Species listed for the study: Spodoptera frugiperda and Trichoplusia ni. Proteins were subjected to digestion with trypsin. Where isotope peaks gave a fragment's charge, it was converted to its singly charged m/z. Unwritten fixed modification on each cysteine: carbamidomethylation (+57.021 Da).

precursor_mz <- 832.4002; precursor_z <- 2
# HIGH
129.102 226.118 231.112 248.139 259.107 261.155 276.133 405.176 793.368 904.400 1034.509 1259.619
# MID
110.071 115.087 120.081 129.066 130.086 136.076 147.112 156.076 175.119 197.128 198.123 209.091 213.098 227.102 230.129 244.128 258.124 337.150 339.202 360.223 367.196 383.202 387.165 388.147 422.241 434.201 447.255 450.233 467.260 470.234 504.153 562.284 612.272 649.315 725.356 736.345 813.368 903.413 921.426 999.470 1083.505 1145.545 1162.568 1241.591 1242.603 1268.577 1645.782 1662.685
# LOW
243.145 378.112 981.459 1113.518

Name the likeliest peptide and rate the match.
QFEPQIQGSSDSVNK (confidence 99%)

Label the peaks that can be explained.
imm(F)	120.081
y1-H2O+	129.102
y1-NH3+	130.086
y1+	147.112
int(PQ-CO)	198.123
int(EP-H2O)	209.091
int(PQ)	226.118
int(EP)	227.102
y2-H2O+	243.145
y2-NH3+	244.128
a2+	248.139
b2-H2O+	258.124
b2-NH3+	259.107
y2+	261.155
b2+	276.133
int(PQI)	339.202
y3+	360.223
b3-H2O+	387.165
b3-NH3+	388.147
b3+	405.176
y4+	447.255
int(PQIQ)	467.260
y5+	562.284
b5-H2O+	612.272
y6+	649.315
b6-H2O+	725.356
y7+	736.345
y8+	793.368
y9-H2O+	903.413
y9-NH3+	904.400
y9+	921.426
y10+	1034.509
y11-NH3+	1145.545
y11+	1162.568
y12-NH3+	1242.603
y12+	1259.619